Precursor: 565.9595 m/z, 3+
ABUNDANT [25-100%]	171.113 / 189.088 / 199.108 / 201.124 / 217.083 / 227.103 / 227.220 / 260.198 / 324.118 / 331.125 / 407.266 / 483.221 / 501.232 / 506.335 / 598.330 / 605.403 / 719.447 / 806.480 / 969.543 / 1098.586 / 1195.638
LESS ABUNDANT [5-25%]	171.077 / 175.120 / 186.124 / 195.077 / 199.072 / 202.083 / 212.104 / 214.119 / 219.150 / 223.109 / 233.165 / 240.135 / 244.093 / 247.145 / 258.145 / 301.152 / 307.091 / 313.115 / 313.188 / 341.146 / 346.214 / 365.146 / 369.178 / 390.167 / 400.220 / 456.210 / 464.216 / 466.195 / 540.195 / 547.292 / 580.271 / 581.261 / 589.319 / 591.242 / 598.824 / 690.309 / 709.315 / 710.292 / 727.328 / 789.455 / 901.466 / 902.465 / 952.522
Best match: not identified

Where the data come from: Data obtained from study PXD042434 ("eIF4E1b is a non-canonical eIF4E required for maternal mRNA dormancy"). The sample was prepared from Danio rerio. Digested with trypsin. Fragmentation type: HCD.